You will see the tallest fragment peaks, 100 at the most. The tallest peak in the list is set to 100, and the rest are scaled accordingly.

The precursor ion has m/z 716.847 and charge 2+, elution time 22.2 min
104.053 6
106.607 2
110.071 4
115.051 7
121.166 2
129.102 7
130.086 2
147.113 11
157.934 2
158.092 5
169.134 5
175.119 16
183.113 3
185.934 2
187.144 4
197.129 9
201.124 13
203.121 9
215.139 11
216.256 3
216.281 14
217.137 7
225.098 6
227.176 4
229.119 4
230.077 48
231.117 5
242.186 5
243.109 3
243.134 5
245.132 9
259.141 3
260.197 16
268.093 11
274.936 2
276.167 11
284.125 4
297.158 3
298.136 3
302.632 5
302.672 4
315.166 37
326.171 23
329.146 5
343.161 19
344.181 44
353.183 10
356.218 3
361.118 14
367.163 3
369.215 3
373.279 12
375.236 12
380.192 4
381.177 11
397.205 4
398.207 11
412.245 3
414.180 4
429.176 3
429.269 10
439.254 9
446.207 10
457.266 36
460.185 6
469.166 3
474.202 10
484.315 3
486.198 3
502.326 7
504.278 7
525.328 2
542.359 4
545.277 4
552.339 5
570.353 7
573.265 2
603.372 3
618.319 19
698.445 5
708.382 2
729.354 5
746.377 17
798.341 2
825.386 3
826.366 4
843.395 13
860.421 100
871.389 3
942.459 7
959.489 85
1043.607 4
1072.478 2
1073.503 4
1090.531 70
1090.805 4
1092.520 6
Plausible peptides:
  GGDIMVNQNEVTR	0.99
Monoisotopic mass: 1431.6776 Da; Share of listed intensity explained: 57%; Cleavages seen: 11 of 12; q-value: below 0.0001; Protein's organism: Echinococcus multilocularis; Measured neutral mass: 1431.679 Da; Stretches of unproven order: none
Ion assignments: 104.053 = imm. M, 115.051 = b2, 158.092 = y1-NH3, 175.119 = y1, 183.113 = int(VT-H2O), 201.124 = int(VT), 203.121 = int(MV-CO), 217.137 = int(IM-CO), 229.119 = int(DI), 230.077 = b3, 231.117 = int(MV), 243.109 = int(NQ), 245.132 = int(IM), 259.141 = y2-NH3, 276.167 = y2, 315.166 = a4, 343.161 = b4, 375.236 = y3, 446.207 = a5, 474.202 = b5, 486.198 = int(NQNE), 504.278 = y4, 545.277 = a6, 573.265 = b6, 618.319 = y5, 729.354 = y6-NH3, 746.377 = y6, 798.341 = b8-NH3, 843.395 = y7-NH3, 860.421 = y7, 942.459 = y8-NH3, 959.489 = y8, 1073.503 = y9-NH3, 1090.531 = y9

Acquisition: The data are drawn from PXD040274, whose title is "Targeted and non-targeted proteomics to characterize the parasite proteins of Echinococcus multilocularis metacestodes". The sample was obtained from Echinococcus multilocularis. Recorded for this sample: material: metacestode vesicle tissue; method: nanoLC C18, Q Exactive, data-dependent label-free. Digestion of the proteins employed trypsin. MS2 fragmentation method: HCD.